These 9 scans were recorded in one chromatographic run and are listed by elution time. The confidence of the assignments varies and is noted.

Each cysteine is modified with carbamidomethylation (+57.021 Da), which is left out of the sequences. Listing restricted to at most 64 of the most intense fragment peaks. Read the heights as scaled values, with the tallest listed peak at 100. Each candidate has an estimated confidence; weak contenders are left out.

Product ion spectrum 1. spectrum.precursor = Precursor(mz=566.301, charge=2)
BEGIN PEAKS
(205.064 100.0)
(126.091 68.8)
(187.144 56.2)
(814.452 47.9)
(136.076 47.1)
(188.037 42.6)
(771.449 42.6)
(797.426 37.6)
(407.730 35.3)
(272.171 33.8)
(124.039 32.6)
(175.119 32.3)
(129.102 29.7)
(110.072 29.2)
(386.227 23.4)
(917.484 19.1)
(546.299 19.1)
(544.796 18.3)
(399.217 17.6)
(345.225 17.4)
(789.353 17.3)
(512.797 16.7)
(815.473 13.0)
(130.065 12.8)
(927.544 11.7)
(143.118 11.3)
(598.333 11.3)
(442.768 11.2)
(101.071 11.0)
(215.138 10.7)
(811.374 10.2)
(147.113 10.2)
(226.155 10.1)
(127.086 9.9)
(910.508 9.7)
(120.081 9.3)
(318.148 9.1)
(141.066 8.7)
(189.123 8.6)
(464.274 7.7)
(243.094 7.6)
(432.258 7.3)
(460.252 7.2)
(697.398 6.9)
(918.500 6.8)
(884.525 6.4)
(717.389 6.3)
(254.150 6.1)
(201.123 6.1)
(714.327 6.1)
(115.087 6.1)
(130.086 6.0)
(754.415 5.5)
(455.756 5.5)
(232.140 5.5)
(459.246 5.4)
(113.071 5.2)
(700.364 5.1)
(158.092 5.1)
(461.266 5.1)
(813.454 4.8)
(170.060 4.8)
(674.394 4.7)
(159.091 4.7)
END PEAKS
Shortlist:
1) GM(+15.99)LPK(+43.01)NSLGR - 85%
Mods: oxidation on M2 and carbamylation on K5
Chemical formula: C46H82N16O15S
Calculated mass: 1130.5866 Da
From protein: Large ribosomal subunit protein uL13 (rplM, Q53874)
Order taken from the database: G1-M2, P4-K5
Peak assignments:
BEGIN PEAKS
(205.064 100.0) b2
(126.091 68.8) none
(187.144 56.2) none
(814.452 47.9) y7
(136.076 47.1) none
(188.037 42.6) none
(771.449 42.6) none
(797.426 37.6) y7-NH3
(407.730 35.3) y7^2
(272.171 33.8) none
(124.039 32.6) none
(175.119 32.3) y1
(129.102 29.7) none
(110.072 29.2) none
(386.227 23.4) none
(917.484 19.1) none
(546.299 19.1) y5
(544.796 18.3) none
(399.217 17.6) y7-NH3^2
(345.225 17.4) y3
(789.353 17.3) none
(512.797 16.7) none
(815.473 13.0) none
(130.065 12.8) none
(927.544 11.7) y8
(143.118 11.3) none
(598.333 11.3) none
(442.768 11.2) none
(101.071 11.0) none
(215.138 10.7) none
(811.374 10.2) none
(147.113 10.2) none
(226.155 10.1) none
(127.086 9.9) none
(910.508 9.7) y8-NH3
(120.081 9.3) none
(318.148 9.1) b3
(141.066 8.7) b2-CH4SO
(189.123 8.6) none
(464.274 7.7) y8^2
(243.094 7.6) none
(432.258 7.3) y4
(460.252 7.2) none
(697.398 6.9) none
(918.500 6.8) none
(884.525 6.4) none
(717.389 6.3) none
(254.150 6.1) b3-CH4SO
(201.123 6.1) none
(714.327 6.1) none
(115.087 6.1) none
(130.086 6.0) none
(754.415 5.5) none
(455.756 5.5) y8-NH3^2
(232.140 5.5) y2
(459.246 5.4) none
(113.071 5.2) none
(700.364 5.1) none
(158.092 5.1) y1-NH3
(461.266 5.1) none
(813.454 4.8) none
(170.060 4.8) none
(674.394 4.7) none
(159.091 4.7) none
END PEAKS

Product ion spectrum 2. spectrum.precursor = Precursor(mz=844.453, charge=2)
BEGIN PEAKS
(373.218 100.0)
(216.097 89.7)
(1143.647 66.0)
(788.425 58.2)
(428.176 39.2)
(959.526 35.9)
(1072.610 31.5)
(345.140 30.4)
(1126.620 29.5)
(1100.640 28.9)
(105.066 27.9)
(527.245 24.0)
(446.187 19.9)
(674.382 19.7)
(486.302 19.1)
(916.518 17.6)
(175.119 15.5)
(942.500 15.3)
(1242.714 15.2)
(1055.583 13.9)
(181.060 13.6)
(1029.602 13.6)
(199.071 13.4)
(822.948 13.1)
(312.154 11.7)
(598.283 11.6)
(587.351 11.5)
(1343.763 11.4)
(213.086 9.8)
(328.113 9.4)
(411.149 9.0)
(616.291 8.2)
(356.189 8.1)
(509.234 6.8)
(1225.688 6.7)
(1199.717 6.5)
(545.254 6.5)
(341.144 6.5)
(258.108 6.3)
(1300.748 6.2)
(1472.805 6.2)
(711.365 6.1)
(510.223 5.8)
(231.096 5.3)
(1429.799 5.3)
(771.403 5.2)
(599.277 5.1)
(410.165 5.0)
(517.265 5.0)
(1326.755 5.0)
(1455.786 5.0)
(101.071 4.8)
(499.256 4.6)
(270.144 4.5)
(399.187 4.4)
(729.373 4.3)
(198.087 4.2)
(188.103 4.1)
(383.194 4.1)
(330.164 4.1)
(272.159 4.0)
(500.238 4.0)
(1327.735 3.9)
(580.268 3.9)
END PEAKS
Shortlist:
1) SQETVALK(+43.01)NSTLPTR - 90%
Mods: carbamylation on K8
Chemical formula: C70H122N22O26
Calculated mass: 1686.8901 Da
From protein: Maltose-binding protein (malE, Q7AKP1)
Order taken from the database: S1-Q2, P13-T14
Peak assignments:
BEGIN PEAKS
(373.218 100.0) y3
(216.097 89.7) b2
(1143.647 66.0) y10
(788.425 58.2) y7
(428.176 39.2) b4-H2O
(959.526 35.9) y8
(1072.610 31.5) y9
(345.140 30.4) b3
(1126.620 29.5) y10-NH3
(1100.640 28.9) none
(105.066 27.9) none
(527.245 24.0) b5-H2O
(446.187 19.9) b4
(674.382 19.7) y6
(486.302 19.1) y4
(916.518 17.6) none
(175.119 15.5) y1
(942.500 15.3) y8-NH3
(1242.714 15.2) y11
(1055.583 13.9) y9-NH3
(181.060 13.6) none
(1029.602 13.6) none
(199.071 13.4) b2-NH3
(822.948 13.1) none
(312.154 11.7) int ETV-H2O
(598.283 11.6) b6-H2O
(587.351 11.5) y5
(1343.763 11.4) y12
(213.086 9.8) int ET-H2O
(328.113 9.4) b3-NH3
(411.149 9.0) none
(616.291 8.2) b6
(356.189 8.1) y3-NH3
(509.234 6.8) none
(1225.688 6.7) y11-NH3
(1199.717 6.5) none
(545.254 6.5) b5
(341.144 6.5) none
(258.108 6.3) int QE
(1300.748 6.2) none
(1472.805 6.2) y13
(711.365 6.1) b7-H2O
(510.223 5.8) none
(231.096 5.3) int ET
(1429.799 5.3) none
(771.403 5.2) y7-NH3
(599.277 5.1) none
(410.165 5.0) none
(517.265 5.0) a5
(1326.755 5.0) none
(1455.786 5.0) y13-NH3
(101.071 4.8) Q immonium
(499.256 4.6) none
(270.144 4.5) none
(399.187 4.4) none
(729.373 4.3) b7
(198.087 4.2) b2-H2O
(188.103 4.1) a2
(383.194 4.1) none
(330.164 4.1) int ETV
(272.159 4.0) int TVA
(500.238 4.0) none
(1327.735 3.9) none
(580.268 3.9) none
END PEAKS

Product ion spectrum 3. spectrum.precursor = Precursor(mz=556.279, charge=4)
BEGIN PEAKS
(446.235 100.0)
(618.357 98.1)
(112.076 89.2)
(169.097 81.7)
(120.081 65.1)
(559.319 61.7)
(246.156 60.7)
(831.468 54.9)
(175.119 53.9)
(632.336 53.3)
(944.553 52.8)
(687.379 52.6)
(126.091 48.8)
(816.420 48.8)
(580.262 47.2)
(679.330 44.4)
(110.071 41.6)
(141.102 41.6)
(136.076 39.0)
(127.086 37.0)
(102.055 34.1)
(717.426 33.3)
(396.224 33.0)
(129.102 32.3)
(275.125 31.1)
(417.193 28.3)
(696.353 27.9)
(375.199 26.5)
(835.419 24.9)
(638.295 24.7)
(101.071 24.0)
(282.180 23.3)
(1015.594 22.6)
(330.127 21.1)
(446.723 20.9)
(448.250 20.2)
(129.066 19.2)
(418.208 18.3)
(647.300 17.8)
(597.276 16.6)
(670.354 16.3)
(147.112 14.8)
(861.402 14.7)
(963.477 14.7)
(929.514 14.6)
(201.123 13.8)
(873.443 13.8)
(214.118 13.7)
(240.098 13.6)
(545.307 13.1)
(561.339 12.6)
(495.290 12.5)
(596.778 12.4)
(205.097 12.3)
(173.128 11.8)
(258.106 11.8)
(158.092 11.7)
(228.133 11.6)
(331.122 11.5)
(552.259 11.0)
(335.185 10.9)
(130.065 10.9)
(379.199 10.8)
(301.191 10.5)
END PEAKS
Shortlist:
1) HHAAYVK(+27.99)GANDTLEQLAEAR - 90%
Mods: formylation on K7
Chemical formula: C95H148N30O32
Calculated mass: 2221.0876 Da
Order taken from the database: A3-Y5, N10-D11
Peak assignments:
BEGIN PEAKS
(446.235 100.0) y4
(618.357 98.1) none
(112.076 89.2) none
(169.097 81.7) none
(120.081 65.1) none
(559.319 61.7) y5
(246.156 60.7) y2
(831.468 54.9) none
(175.119 53.9) y1
(632.336 53.3) none
(944.553 52.8) none
(687.379 52.6) y6
(126.091 48.8) none
(816.420 48.8) y7
(580.262 47.2) b5
(679.330 44.4) b6
(110.071 41.6) H immonium
(141.102 41.6) none
(136.076 39.0) Y immonium
(127.086 37.0) none
(102.055 34.1) E immonium
(717.426 33.3) none
(396.224 33.0) none
(129.102 32.3) none
(275.125 31.1) b2
(417.193 28.3) none
(696.353 27.9) none
(375.199 26.5) y3
(835.419 24.9) b7
(638.295 24.7) b12-H2O^2
(101.071 24.0) Q immonium
(282.180 23.3) none
(1015.594 22.6) none
(330.127 21.1) none
(446.723 20.9) b8^2
(448.250 20.2) none
(129.066 19.2) int GA
(418.208 18.3) none
(647.300 17.8) b12^2
(597.276 16.6) b11^2 M+1
(670.354 16.3) y6-NH3
(147.112 14.8) none
(861.402 14.7) none
(963.477 14.7) b9
(929.514 14.6) none
(201.123 13.8) none
(873.443 13.8) none
(214.118 13.7) int K(+27.99)G
(240.098 13.6) int EQ-H2O
(545.307 13.1) none
(561.339 12.6) none
(495.290 12.5) none
(596.778 12.4) b11^2
(205.097 12.3) none
(173.128 11.8) none
(258.106 11.8) int EQ
(158.092 11.7) y1-NH3
(228.133 11.6) none
(331.122 11.5) int NDT
(552.259 11.0) none
(335.185 10.9) y6-H2O^2
(130.065 10.9) none
(379.199 10.8) none
(301.191 10.5) none
END PEAKS

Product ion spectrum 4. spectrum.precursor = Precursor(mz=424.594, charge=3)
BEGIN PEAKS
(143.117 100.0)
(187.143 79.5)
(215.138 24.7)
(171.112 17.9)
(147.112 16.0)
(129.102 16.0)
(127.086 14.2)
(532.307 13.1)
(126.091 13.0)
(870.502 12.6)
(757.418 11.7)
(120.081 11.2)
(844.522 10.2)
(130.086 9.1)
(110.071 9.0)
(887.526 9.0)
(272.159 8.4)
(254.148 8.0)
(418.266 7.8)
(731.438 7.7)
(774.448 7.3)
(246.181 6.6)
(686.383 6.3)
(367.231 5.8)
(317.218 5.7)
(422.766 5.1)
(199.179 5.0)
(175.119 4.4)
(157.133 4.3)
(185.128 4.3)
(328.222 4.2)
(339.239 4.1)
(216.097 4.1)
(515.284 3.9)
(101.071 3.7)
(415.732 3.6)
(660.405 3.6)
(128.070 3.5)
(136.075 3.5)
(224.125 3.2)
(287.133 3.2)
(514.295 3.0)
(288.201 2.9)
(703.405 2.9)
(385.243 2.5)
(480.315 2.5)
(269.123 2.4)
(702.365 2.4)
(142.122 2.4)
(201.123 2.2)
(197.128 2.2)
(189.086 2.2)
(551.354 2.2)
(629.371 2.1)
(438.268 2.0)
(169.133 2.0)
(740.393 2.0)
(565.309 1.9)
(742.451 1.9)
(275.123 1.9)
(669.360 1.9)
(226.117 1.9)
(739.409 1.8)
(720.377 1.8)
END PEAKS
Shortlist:
1) GITILAK(+43.01)NTAVK - 90%
Mods: carbamylation on K7
Chemical formula: C56H102N16O17
Calculated mass: 1270.7609 Da
From protein: Large ribosomal subunit assembly factor BipA (bipA, Q93IU4)
Order taken from the database: G1-I2
Peak assignments:
BEGIN PEAKS
(143.117 100.0) a2
(187.143 79.5) int IT-CO
(215.138 24.7) int IT
(171.112 17.9) b2
(147.112 16.0) y1
(129.102 16.0) y1-H2O
(127.086 14.2) none
(532.307 13.1) y5
(126.091 13.0) none
(870.502 12.6) y8-NH3
(757.418 11.7) y7-NH3
(120.081 11.2) none
(844.522 10.2) none
(130.086 9.1) y1-NH3
(110.071 9.0) none
(887.526 9.0) y8
(272.159 8.4) b3
(254.148 8.0) b3-H2O
(418.266 7.8) y4
(731.438 7.7) none
(774.448 7.3) y7
(246.181 6.6) y2
(686.383 6.3) y6-NH3
(367.231 5.8) b4-H2O
(317.218 5.7) y3
(422.766 5.1) none
(199.179 5.0) none
(175.119 4.4) none
(157.133 4.3) int LA-CO
(185.128 4.3) int LA
(328.222 4.2) int ITI
(339.239 4.1) none
(216.097 4.1) int NT
(515.284 3.9) y5-NH3
(101.071 3.7) none
(415.732 3.6) none
(660.405 3.6) none
(128.070 3.5) none
(136.075 3.5) none
(224.125 3.2) none
(287.133 3.2) int NTA
(514.295 3.0) y5-H2O
(288.201 2.9) none
(703.405 2.9) y6
(385.243 2.5) b4
(480.315 2.5) b5-H2O
(269.123 2.4) int NTA-H2O
(702.365 2.4) none
(142.122 2.4) none
(201.123 2.2) y4-NH3^2
(197.128 2.2) int IT-H2O
(189.086 2.2) none
(551.354 2.2) b6-H2O
(629.371 2.1) none
(438.268 2.0) none
(169.133 2.0) none
(740.393 2.0) none
(565.309 1.9) none
(742.451 1.9) none
(275.123 1.9) none
(669.360 1.9) none
(226.117 1.9) none
(739.409 1.8) none
(720.377 1.8) none
END PEAKS

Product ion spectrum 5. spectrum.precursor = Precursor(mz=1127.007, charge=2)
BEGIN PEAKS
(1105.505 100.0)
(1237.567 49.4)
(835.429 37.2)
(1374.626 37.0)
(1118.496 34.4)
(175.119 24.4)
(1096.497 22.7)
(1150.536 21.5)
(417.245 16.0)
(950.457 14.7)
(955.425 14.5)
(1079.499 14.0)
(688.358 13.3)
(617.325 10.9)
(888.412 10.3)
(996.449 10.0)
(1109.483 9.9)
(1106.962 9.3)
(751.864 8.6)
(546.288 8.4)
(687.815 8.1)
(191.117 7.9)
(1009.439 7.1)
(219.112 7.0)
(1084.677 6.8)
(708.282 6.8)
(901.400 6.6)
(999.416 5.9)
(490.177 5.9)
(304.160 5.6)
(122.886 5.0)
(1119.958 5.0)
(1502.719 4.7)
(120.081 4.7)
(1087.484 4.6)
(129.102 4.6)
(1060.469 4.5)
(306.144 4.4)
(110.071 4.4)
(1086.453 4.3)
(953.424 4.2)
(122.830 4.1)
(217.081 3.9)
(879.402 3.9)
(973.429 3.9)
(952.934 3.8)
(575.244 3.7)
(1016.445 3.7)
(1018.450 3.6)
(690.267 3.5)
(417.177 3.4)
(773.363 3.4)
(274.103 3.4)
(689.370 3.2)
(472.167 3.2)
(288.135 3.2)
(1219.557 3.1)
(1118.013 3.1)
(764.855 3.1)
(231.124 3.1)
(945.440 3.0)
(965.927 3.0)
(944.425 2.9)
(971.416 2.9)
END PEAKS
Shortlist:
1) AFSEGTDK(+43.01)HSAEDFAAELER - 90%
Mods: carbamylation on K8
Chemical formula: C95H141N27O37
Calculated mass: 2251.9982 Da
From protein: Protease (SCO5838, O50512)
Order taken from the database: A1-F2, E4-D7
Peak assignments:
BEGIN PEAKS
(1105.505 100.0) none
(1237.567 49.4) y11
(835.429 37.2) y7
(1374.626 37.0) y12
(1118.496 34.4) precursor-NH3^2
(175.119 24.4) y1
(1096.497 22.7) none
(1150.536 21.5) y10
(417.245 16.0) y3
(950.457 14.7) y8
(955.425 14.5) none
(1079.499 14.0) y9
(688.358 13.3) y6
(617.325 10.9) y5
(888.412 10.3) none
(996.449 10.0) none
(1109.483 9.9) none
(1106.962 9.3) none
(751.864 8.6) none
(546.288 8.4) y4
(687.815 8.1) y12^2
(191.117 7.9) a2
(1009.439 7.1) y18-NH3^2
(219.112 7.0) b2
(1084.677 6.8) none
(708.282 6.8) b7
(901.400 6.6) y16-NH3^2
(999.416 5.9) b9-NH3
(490.177 5.9) none
(304.160 5.6) y2
(122.886 5.0) none
(1119.958 5.0) none
(1502.719 4.7) none
(120.081 4.7) F immonium
(1087.484 4.6) none
(129.102 4.6) none
(1060.469 4.5) none
(306.144 4.4) b3
(110.071 4.4) H immonium
(1086.453 4.3) b10-NH3
(953.424 4.2) none
(122.830 4.1) none
(217.081 3.9) int SE
(879.402 3.9) none
(973.429 3.9) none
(952.934 3.8) none
(575.244 3.7) b6-H2O
(1016.445 3.7) b9
(1018.450 3.6) none
(690.267 3.5) b7-H2O
(417.177 3.4) b4-H2O
(773.363 3.4) y13^2
(274.103 3.4) int SEG
(689.370 3.2) none
(472.167 3.2) none
(288.135 3.2) b3-H2O
(1219.557 3.1) y11-H2O
(1118.013 3.1) none
(764.855 3.1) y13-NH3^2
(231.124 3.1) none
(945.440 3.0) none
(965.927 3.0) y17-NH3^2
(944.425 2.9) none
(971.416 2.9) none
END PEAKS

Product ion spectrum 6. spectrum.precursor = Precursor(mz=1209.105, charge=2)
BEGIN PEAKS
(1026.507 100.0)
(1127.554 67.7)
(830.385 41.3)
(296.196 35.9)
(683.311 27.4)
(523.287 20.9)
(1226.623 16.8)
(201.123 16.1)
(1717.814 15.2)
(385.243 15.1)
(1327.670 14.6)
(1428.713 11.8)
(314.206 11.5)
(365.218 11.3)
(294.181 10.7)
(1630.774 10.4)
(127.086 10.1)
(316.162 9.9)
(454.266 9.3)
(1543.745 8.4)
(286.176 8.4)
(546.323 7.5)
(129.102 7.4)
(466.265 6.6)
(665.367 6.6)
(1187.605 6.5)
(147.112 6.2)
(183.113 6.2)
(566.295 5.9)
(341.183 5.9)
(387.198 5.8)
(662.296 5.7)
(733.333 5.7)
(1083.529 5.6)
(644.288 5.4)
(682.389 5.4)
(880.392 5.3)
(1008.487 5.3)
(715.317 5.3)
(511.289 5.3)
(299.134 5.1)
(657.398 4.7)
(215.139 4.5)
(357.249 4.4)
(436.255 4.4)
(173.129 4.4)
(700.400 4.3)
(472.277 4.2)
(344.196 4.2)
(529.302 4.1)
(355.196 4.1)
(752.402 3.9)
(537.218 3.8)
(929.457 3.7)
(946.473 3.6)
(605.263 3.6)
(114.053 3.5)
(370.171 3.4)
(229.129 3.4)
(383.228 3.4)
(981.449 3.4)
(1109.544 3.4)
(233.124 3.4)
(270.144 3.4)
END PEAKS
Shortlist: unassigned

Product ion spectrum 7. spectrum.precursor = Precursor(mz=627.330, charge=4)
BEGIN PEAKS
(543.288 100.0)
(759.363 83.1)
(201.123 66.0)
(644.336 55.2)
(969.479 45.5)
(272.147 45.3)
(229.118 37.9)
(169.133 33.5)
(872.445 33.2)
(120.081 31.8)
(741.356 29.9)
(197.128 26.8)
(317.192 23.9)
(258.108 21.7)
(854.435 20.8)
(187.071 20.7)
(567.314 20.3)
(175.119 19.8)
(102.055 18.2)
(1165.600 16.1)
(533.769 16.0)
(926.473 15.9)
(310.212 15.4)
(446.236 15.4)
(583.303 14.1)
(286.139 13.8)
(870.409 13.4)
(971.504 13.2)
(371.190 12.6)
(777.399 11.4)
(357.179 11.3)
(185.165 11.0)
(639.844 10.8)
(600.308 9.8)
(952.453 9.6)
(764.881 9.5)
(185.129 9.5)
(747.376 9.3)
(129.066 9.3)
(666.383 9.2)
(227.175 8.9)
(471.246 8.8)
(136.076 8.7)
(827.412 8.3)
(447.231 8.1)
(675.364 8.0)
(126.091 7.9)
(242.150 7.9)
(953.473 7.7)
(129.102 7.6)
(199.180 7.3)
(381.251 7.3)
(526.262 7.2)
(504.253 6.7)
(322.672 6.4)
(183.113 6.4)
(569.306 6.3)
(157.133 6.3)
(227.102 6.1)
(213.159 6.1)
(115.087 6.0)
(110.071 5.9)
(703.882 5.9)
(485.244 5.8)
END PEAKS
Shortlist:
1) DLFAK(+43.01)HDVPVLAGEVIDTPEAAR - 80%
Peak assignments:
BEGIN PEAKS
(543.288 100.0) y5
(759.363 83.1) y7
(201.123 66.0) a2
(644.336 55.2) y6
(969.479 45.5) b8
(272.147 45.3) y5^2
(229.118 37.9) b2
(169.133 33.5) int VP-CO
(872.445 33.2) y8
(120.081 31.8) F immonium
(741.356 29.9) y7-H2O
(197.128 26.8) int VP
(317.192 23.9) y3
(258.108 21.7) int AGE
(854.435 20.8) y8-H2O
(187.071 20.7) int GE
(567.314 20.3) int PVLAGE
(175.119 19.8) y1
(102.055 18.2) E immonium
(1165.600 16.1) b10
(533.769 16.0) b9^2
(926.473 15.9) none
(310.212 15.4) int PVL
(446.236 15.4) y4
(583.303 14.1) b10^2
(286.139 13.8) int GEV
(870.409 13.4) b7
(971.504 13.2) none
(371.190 12.6) int LAGE
(777.399 11.4) none
(357.179 11.3) int AGEV
(185.165 11.0) int VL-CO
(639.844 10.8) b11^2
(600.308 9.8) b5-H2O
(952.453 9.6) b8-NH3
(764.881 9.5) none
(185.129 9.5) int LA
(747.376 9.3) none
(129.066 9.3) int AG
(666.383 9.2) none
(227.175 8.9) none
(471.246 8.8) none
(136.076 8.7) none
(827.412 8.3) none
(447.231 8.1) none
(675.364 8.0) b12^2
(126.091 7.9) none
(242.150 7.9) int LAG
(953.473 7.7) none
(129.102 7.6) none
(199.180 7.3) none
(381.251 7.3) int PVLA
(526.262 7.2) y5-NH3
(504.253 6.7) none
(322.672 6.4) y6^2
(183.113 6.4) none
(569.306 6.3) none
(157.133 6.3) int LA-CO
(227.102 6.1) int PE
(213.159 6.1) int VL
(115.087 6.0) none
(110.071 5.9) H immonium
(703.882 5.9) none
(485.244 5.8) b8^2
END PEAKS

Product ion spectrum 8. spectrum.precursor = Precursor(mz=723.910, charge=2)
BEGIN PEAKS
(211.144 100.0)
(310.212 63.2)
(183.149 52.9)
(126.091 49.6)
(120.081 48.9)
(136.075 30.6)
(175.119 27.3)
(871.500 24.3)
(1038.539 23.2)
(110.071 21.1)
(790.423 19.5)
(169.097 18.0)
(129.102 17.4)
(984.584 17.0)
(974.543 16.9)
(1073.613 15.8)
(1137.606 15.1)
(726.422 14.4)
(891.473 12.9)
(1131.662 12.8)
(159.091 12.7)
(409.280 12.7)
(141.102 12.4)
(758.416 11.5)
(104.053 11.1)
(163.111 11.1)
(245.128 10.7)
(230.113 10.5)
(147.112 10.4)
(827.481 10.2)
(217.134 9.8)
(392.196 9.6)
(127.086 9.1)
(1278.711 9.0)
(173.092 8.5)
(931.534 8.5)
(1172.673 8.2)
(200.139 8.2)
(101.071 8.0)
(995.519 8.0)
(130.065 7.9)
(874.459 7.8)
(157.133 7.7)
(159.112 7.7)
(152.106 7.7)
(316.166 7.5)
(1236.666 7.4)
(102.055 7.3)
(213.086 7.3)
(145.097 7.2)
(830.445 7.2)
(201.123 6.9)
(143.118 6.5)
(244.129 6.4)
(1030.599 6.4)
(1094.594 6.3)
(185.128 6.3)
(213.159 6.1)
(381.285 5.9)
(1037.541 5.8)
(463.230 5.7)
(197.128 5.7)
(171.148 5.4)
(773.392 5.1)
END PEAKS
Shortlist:
1) APFFIIQK(+27.99)GLER - 85%
Mods: formylation on K8
Chemical formula: C69H107N17O17
Calculated mass: 1445.8031 Da
From protein: 3-oxoacyl-[acyl-carrier protein] reductase (SCO6282, Q93S07)
Order taken from the database: A1-P2, Q7-E11
Peak assignments:
BEGIN PEAKS
(211.144 100.0) none
(310.212 63.2) none
(183.149 52.9) none
(126.091 49.6) none
(120.081 48.9) F immonium
(136.075 30.6) none
(175.119 27.3) y1
(871.500 24.3) y7
(1038.539 23.2) none
(110.071 21.1) none
(790.423 19.5) none
(169.097 18.0) b2
(129.102 17.4) none
(984.584 17.0) y8
(974.543 16.9) none
(1073.613 15.8) none
(1137.606 15.1) none
(726.422 14.4) none
(891.473 12.9) none
(1131.662 12.8) y9
(159.091 12.7) none
(409.280 12.7) none
(141.102 12.4) a2
(758.416 11.5) y6
(104.053 11.1) none
(163.111 11.1) none
(245.128 10.7) none
(230.113 10.5) none
(147.112 10.4) none
(827.481 10.2) none
(217.134 9.8) none
(392.196 9.6) int PFF
(127.086 9.1) none
(1278.711 9.0) y10
(173.092 8.5) none
(931.534 8.5) none
(1172.673 8.2) none
(200.139 8.2) none
(101.071 8.0) Q immonium
(995.519 8.0) none
(130.065 7.9) none
(874.459 7.8) none
(157.133 7.7) none
(159.112 7.7) none
(152.106 7.7) none
(316.166 7.5) b3
(1236.666 7.4) none
(102.055 7.3) E immonium
(213.086 7.3) none
(145.097 7.2) none
(830.445 7.2) none
(201.123 6.9) none
(143.118 6.5) none
(244.129 6.4) none
(1030.599 6.4) none
(1094.594 6.3) none
(185.128 6.3) none
(213.159 6.1) none
(381.285 5.9) none
(1037.541 5.8) none
(463.230 5.7) b4
(197.128 5.7) none
(171.148 5.4) none
(773.392 5.1) none
END PEAKS

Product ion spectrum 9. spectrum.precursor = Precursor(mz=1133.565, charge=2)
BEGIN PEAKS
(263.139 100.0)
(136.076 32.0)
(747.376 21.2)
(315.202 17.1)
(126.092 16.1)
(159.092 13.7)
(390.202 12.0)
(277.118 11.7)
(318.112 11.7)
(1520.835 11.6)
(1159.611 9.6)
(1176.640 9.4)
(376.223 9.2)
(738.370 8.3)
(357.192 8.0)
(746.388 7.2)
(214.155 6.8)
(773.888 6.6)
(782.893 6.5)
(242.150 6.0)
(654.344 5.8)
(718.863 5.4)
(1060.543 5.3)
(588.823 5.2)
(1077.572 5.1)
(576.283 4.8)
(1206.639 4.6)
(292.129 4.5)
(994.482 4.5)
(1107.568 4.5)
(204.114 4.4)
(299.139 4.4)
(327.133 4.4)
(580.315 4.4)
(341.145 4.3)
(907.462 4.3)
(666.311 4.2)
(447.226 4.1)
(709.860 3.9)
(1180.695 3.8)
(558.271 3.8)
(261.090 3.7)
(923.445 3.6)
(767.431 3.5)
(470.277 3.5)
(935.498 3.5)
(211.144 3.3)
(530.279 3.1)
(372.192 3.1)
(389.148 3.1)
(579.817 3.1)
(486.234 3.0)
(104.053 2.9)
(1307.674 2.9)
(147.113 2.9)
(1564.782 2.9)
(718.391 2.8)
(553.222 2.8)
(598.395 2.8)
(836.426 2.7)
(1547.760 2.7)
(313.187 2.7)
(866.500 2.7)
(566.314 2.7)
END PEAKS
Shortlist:
1) QIATEINHK(+42.01)VMEGAYYLPF - 99%
Mods: acetylation on K9
Chemical formula: C105H156N24O30S
Calculated mass: 2265.1140 Da
From protein: Oligopeptide-binding lipoprotein (SCO5477, O86572)
Order taken from the database: Q1-I2, T4-H8, P18-F19
Peak assignments:
BEGIN PEAKS
(263.139 100.0) y2
(136.076 32.0) Y immonium
(747.376 21.2) b13^2
(315.202 17.1) none
(126.092 16.1) K(ac)-NH3 immonium
(159.092 13.7) none
(390.202 12.0) none
(277.118 11.7) none
(318.112 11.7) int MEG
(1520.835 11.6) none
(1159.611 9.6) b10-NH3
(1176.640 9.4) b10
(376.223 9.2) y3
(738.370 8.3) b13-H2O^2
(357.192 8.0) none
(746.388 7.2) none
(214.155 6.8) a2
(773.888 6.6) b14-H2O^2
(782.893 6.5) b14^2
(242.150 6.0) b2
(654.344 5.8) b11^2
(718.863 5.4) b12^2
(1060.543 5.3) b9-NH3
(588.823 5.2) b10^2
(1077.572 5.1) b9
(576.283 4.8) none
(1206.639 4.6) none
(292.129 4.5) int GAY
(994.482 4.5) none
(1107.568 4.5) none
(204.114 4.4) none
(299.139 4.4) int YY-CO
(327.133 4.4) int YY
(580.315 4.4) b10-NH3^2
(341.145 4.3) none
(907.462 4.3) b8
(666.311 4.2) none
(447.226 4.1) none
(709.860 3.9) b12-H2O^2
(1180.695 3.8) none
(558.271 3.8) none
(261.090 3.7) int ME
(923.445 3.6) none
(767.431 3.5) none
(470.277 3.5) none
(935.498 3.5) none
(211.144 3.3) int LP
(530.279 3.1) b9-H2O^2
(372.192 3.1) none
(389.148 3.1) int MEGA
(579.817 3.1) b10-H2O^2
(486.234 3.0) none
(104.053 2.9) M immonium
(1307.674 2.9) b11
(147.113 2.9) none
(1564.782 2.9) b14
(718.391 2.8) none
(553.222 2.8) none
(598.395 2.8) none
(836.426 2.7) none
(1547.760 2.7) b14-NH3
(313.187 2.7) b3
(866.500 2.7) none
(566.314 2.7) none
END PEAKS

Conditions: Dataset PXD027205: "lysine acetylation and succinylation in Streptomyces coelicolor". Organism of origin: Streptomyces coelicolor. Mycelium from TSB with 50 mM glucose was lysed in urea buffer with deacetylase inhibitors, TCA-precipitated and trypsin-digested. Acetyl- or succinyl-lysine peptides were enriched with antibody beads and run by nanoLC-MS/MS, data-dependent top 20, on a Q Exactive Orbitrap. Sample conditions: strain: M145; material: mycelium cells; medium: TSB with 50 mM glucose; time: log phase, 2 days. Proteins were subjected to digestion with trypsin. Acquisition details: instrument Q Exactive HF-X, fragmentation HCD.